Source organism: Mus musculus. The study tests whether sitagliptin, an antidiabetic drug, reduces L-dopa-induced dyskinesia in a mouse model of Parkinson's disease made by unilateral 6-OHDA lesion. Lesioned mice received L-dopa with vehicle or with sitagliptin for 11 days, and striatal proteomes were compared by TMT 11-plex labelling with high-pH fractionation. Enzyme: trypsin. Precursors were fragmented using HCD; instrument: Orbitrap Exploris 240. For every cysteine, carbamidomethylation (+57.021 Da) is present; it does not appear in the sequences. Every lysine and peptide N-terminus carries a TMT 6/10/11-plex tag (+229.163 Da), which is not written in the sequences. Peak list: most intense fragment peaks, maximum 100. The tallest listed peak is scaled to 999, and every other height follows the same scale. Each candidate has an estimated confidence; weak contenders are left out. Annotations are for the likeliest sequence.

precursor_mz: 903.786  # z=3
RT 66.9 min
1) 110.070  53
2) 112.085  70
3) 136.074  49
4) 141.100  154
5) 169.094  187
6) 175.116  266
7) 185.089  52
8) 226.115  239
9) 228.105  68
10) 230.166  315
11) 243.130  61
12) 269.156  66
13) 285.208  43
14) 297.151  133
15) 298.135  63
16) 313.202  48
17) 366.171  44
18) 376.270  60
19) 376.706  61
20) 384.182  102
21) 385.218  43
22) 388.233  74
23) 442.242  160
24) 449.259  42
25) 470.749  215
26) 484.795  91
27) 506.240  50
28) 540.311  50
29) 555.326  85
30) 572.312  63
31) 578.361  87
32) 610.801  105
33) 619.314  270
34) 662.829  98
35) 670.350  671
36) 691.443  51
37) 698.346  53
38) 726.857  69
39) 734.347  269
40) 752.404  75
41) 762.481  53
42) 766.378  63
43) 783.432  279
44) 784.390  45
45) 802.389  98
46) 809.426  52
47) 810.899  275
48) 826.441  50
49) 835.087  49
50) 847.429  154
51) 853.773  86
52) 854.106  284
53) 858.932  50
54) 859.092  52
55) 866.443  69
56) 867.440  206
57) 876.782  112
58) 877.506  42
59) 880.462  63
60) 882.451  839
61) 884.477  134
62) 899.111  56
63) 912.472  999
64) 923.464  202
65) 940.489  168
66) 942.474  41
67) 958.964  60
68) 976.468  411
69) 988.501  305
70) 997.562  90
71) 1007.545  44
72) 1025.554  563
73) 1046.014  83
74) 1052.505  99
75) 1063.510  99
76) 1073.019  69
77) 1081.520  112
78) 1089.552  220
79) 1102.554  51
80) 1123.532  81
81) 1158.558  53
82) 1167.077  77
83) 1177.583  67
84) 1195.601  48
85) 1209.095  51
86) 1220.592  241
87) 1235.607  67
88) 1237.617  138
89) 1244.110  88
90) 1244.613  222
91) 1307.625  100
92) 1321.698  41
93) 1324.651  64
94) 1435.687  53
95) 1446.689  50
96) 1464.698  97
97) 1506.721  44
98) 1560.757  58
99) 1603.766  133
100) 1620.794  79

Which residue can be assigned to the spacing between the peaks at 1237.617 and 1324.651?
The interval measures 87.034 and matches serine (S), residue mass 87.032.

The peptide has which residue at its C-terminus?
That is arginine (R).

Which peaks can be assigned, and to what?
112.085 immonium R-NH3 | 175.116 y1 | 226.115 int. PAG | 230.166 cleaved tag | 297.151 int. PAGA | 298.135 int. PAE | 313.202 y2-H2O | 376.706 y8-NH3 2+ | 384.182 int. PAGAS | 385.218 y8 2+ | 442.242 y10 2+ | 470.749 y11 2+ | 506.240 b2 | 555.326 b3-CH4SO | 610.801 y14-NH3 2+ | 619.314 y14 2+ | 662.829 y15 2+ | 670.350 b4-CH4SO | 698.346 y16 2+ | 726.857 y17 2+ | 734.347 b4 | 752.404 y8-NH3 | 783.432 b5-CH4SO | 802.389 y19-NH3 2+ | 809.426 y9-NH3 | 810.899 y19 2+ | 847.429 b5 | 858.932 y20-NH3 2+ | 866.443 y10-NH3 | 867.440 y20 2+ | 882.451 prec-CH4SO 3+ | 912.472 b6-CH4SO | 923.464 y11-NH3 | 940.489 y11 | 976.468 b6 | 988.501 y22 2+ | 1025.554 b7-CH4SO | 1046.014 y23 2+ | 1052.505 y12-NH3 | 1089.552 b7 | 1102.554 y24 2+ | 1123.532 y13-NH3 | 1158.558 y25-NH3 2+ | 1167.077 y25 2+ | 1220.592 y14-NH3 | 1237.617 y14 | 1307.625 y15-NH3 | 1321.698 b11-CH4SO | 1324.651 y15 | 1435.687 y17-NH3 | 1506.721 y18-NH3 | 1603.766 y19-NH3 | 1620.794 y19

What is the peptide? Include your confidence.
M[Oxidation]ELDLELPAGASPAEGGGPGGGGLRR (prob. 0.99)

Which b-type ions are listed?
b2, b4, b5, b6 and b7.

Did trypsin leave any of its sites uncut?
Cleavage was missed after R25, for a total of 1.

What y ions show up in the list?
y1, y8, y10, y11, y14, y15, y16, y17, y19, y20, y22, y23, y24 and y25.